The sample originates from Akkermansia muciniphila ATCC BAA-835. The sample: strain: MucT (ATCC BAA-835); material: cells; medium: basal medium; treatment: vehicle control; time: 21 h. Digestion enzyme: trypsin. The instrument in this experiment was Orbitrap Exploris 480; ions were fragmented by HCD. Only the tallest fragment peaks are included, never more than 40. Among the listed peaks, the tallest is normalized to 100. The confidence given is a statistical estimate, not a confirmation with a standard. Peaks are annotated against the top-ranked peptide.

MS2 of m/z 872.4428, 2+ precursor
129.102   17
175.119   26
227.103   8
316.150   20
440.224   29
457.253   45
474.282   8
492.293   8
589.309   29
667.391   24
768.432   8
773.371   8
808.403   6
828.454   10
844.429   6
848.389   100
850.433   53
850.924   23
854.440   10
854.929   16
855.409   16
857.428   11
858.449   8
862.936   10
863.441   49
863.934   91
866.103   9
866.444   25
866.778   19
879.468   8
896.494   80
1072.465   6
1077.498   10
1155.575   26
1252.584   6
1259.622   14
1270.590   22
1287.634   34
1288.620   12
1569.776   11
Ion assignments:
y1 175.119
y4-NH3 440.224
y4 457.253
b4 474.282
b5 589.309
y6 667.391
y7 768.432
b8 848.389
precursor-H2O++ 863.441
precursor-NH3++ 863.934
y8-NH3 879.468
y8 896.494
b10 1077.498
y11 1155.575
y12-H2O 1252.584
b12 1287.634
b15 1569.776
Best match: GFLRDGSDQTPIPANR (fairly confident, 90%)
Chemical formula: C74H118N24O25
Precursor error: +0.6 ppm
Matched intensity: 63%
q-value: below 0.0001
Species: Akkermansia muciniphila
Stretches of unproven order: G1-R4, G6-D8, P11-I12, P13-N15